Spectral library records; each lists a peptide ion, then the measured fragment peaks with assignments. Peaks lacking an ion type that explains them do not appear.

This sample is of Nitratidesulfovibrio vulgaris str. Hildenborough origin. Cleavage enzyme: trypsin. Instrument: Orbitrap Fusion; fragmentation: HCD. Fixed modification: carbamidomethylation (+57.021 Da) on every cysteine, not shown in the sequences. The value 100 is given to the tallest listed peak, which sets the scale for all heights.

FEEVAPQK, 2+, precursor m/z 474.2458
120.08 100 Imm-F
143.12 6 int. VA-28
147.11 6 y1
171.11 18 int. VA
226.12 20 int. PQ
249.12 56 a2
277.12 26 b2
372.23 73 y3
406.16 5 b3
443.27 25 y4
542.33 7 y5
653.36 8 y6-18
671.37 34 y6
782.41 5 y7-18
800.42 21 y7
Confidence: 99%

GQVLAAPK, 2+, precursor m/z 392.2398
101.11 2 Imm-K
129.10 10 y1-18
130.09 4 y1-17
141.10 2 int. AP-28
147.11 13 y1
158.09 3 a2
169.06 38 b2-17
169.10 3 int. AP
185.13 5 int. LA
185.17 7 int. VL-28
186.09 57 b2
213.16 11 int. VL
226.16 17 y2-18
240.14 10 int. AAP
244.17 100 y2
256.17 3 int. LAA
268.13 3 b3-17
284.20 18 int. VLA
285.16 6 b3
315.20 20 y3
353.22 3 int. LAAP
355.24 3 int. VLAA
386.24 22 y4
499.33 28 y5
598.40 24 y6
709.43 5 y7-17
Confidence: 99%